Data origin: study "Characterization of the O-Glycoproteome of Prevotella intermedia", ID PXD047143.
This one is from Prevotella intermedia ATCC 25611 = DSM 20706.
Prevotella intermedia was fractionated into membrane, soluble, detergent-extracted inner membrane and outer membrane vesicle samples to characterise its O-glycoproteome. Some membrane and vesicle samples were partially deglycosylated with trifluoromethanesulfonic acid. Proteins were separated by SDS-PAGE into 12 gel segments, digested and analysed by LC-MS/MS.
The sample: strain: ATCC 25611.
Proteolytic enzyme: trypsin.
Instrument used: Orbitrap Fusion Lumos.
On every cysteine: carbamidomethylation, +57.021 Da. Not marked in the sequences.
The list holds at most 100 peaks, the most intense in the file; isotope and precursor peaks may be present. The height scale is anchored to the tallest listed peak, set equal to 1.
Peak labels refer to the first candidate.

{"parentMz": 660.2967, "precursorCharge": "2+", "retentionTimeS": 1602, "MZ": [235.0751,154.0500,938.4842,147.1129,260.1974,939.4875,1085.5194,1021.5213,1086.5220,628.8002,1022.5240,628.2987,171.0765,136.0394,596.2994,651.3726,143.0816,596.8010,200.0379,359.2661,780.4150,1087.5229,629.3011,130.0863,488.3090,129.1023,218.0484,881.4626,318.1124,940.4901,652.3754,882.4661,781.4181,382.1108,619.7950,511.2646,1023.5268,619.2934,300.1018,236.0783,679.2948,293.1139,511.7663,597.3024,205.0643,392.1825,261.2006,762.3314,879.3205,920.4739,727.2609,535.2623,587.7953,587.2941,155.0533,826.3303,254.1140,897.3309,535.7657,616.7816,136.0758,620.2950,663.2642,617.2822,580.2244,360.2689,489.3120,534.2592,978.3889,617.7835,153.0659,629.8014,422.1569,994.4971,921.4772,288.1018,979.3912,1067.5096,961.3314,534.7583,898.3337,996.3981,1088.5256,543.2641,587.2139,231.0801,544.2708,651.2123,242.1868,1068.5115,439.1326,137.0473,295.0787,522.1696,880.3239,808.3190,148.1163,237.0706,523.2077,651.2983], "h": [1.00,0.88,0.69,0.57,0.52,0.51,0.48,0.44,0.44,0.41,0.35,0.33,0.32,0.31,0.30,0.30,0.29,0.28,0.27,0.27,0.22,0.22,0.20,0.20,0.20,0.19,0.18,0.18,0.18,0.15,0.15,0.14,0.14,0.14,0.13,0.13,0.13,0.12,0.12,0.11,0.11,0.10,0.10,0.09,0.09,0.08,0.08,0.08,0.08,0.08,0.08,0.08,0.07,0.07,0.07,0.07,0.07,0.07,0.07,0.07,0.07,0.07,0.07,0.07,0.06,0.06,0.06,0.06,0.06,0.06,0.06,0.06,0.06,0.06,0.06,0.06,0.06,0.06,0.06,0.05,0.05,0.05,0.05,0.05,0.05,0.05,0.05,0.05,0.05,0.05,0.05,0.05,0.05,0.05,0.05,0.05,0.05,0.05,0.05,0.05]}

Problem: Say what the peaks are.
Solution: y1 +K 147.11 | y2 +I 260.20 | y3 +V 359.27 | y4 +E 488.31 | y5 +Y 651.37 | y6 +E 780.42 | y7 +T 881.46 | y8 +G 938.48 | y9 +M[Oxidation] 1085.52 | y9++ 543.26 | y10++ +M[Oxidation] 616.78 | b2 +SM[Oxidation] 235.08 | b3 +M[Oxidation] 382.11 | b4 +G 439.13 | b8 961.33 | y1-H2O 129.10 | y1-NH3 130.09 | y2-H2O 242.19 | y8-H2O 920.47 | y9-CH4SO 1021.52 | y9-H2O 1067.51 | y9-CH4SO++ 511.26 | y9-H2O++ 534.26 | b2-CH4SO 171.08 | b3-CH4SO 318.11 | b5-H2O 522.17 | b6-H2O 651.21 | b8-CH4SO 897.33 | b9-CH4SO 996.40 | precursor-CH4SO++ 628.30 | precursor-H2O++ 651.30 | internal M[Oxidation]G 205.06 | internal EY 293.11 | internal M[Oxidation]M[Oxidation] 295.08 | internal YEV 392.18 | internal EYE 422.16 | internal TEYE 523.21 | Y immonium 136.08 | y1 M+1 148.12 | b2 M+1 236.08 | y2 M+1 261.20 | y3 M+1 360.27 | y4 M+1 489.31 | y9-CH4SO++ M+1 511.77 | y9-H2O++ M+1 534.76 | y10++ M+1 617.28 | y10++ M+2 617.78 | precursor-CH4SO++ M+1 628.80 | precursor-CH4SO++ M+2 629.30 | precursor-CH4SO++ M+3 629.80 | y5 M+1 652.38 | y6 M+1 781.42 | y7 M+1 882.47 | b8-CH4SO M+1 898.33 | y8-H2O M+1 921.48 | y8 M+1 939.49 | y8 M+2 940.49 | y9-CH4SO M+1 1022.52 | y9-CH4SO M+2 1023.53 | y9-H2O M+1 1068.51 | y9 M+1 1086.52 | y9 M+2 1087.52 | y9 M+3 1088.53

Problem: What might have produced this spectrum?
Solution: SM[Oxidation]M[Oxidation]GTEYEVIK - confident, 99%

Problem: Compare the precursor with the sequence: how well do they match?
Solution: The deviation from the calculated m/z of 660.2965 is +0.3 ppm.

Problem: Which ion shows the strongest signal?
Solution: Assignment for m/z 235.0751: b2, i.e. the first 2 residues (SM), charge 1+.